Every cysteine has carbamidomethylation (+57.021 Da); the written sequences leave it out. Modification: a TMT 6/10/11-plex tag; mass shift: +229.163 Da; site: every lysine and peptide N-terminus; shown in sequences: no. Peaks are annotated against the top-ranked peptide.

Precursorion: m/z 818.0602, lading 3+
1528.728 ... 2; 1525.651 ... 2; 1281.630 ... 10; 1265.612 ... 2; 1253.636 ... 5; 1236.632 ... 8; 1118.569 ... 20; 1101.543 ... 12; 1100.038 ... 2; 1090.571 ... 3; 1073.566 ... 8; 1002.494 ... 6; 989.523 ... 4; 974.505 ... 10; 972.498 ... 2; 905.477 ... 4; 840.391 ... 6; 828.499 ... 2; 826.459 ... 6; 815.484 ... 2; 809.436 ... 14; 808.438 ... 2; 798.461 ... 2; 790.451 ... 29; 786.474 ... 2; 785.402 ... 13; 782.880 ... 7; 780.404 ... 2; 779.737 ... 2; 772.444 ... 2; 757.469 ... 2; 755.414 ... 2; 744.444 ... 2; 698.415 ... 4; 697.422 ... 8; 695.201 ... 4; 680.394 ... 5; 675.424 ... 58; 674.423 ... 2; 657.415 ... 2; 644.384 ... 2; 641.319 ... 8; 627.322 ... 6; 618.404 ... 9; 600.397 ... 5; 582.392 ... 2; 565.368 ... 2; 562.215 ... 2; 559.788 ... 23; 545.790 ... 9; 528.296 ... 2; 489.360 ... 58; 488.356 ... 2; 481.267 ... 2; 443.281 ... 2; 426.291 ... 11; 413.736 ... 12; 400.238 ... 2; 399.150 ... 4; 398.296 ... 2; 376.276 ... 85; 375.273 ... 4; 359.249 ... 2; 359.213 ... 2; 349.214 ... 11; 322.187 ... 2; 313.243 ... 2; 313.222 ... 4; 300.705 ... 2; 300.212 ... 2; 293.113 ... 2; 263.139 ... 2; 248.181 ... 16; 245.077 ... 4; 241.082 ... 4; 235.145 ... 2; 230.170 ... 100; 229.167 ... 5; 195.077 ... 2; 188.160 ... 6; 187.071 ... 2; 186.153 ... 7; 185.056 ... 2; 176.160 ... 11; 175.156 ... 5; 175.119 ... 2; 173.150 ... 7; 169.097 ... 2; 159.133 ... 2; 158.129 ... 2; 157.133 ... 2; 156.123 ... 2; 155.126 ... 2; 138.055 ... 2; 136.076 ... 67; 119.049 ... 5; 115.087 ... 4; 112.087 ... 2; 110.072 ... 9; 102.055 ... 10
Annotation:
* 376.276 = y1
* 489.360 = y2
* 618.404 = y3
* 675.424 = y4
* 790.451 = y5
* 905.477 = y6
* 426.291 = b2
* 582.392 = b3
* 697.422 = b4
* 349.214 = b4 2+
* 826.459 = b5
* 413.736 = b5 2+
* 989.523 = b6
* 1118.569 = b7
* 559.788 = b7 2+
* 1281.630 = b8
* 641.319 = b8 2+
* 359.249 = y1-NH3
* 600.397 = y3-H2O
* 657.415 = y4-H2O
* 772.444 = y5-H2O
* 974.505 = y7-H3PO4
* 1073.566 = y8-H3PO4
* 1236.632 = y9-H3PO4
* 1528.728 = y11-H3PO4
* 565.368 = b3-NH3
* 680.394 = b4-NH3
* 809.436 = b5-NH3
* 972.498 = b6-NH3
* 1101.543 = b7-NH3
* 782.880 = b11-H3PO4 2+
* 840.391 = b12-H3PO4 2+
* 398.296 = a2
* 798.461 = a5
* 1090.571 = a7
* 1253.636 = a8
* 785.402 = precursor-H3PO4 3+
* 187.071 = internal GE
* 235.145 = internal YV-CO
* 245.077 = internal DE
* 263.139 = internal YV
* 293.113 = internal EY
* 102.055 = immonium E
* 112.087 = immonium R-NH3
* 136.076 = immonium Y
* 230.170 = tag ion
* 698.415 = b4 M+1
Best hit: PVRDEYEYVS(ph)DDGELK, probability 99%
Elemental formula: C99[13C]8H165N22[15N]2O39P
Calculated monoisotopic mass: 2451.1612 Da
Mass error: -1.0 ppm
Explained intensity: 78%
Bond coverage: 13 of 15
Taxon: Homo sapiens

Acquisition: The sample was obtained from Homo sapiens. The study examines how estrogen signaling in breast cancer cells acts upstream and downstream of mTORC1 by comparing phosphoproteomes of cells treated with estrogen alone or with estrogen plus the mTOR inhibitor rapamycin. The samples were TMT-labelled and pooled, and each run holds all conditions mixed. The sample: strain: MCF-7; material: cells; mixed conditions: estrogen; estrogen plus rapamycin. The instrument was Q Exactive.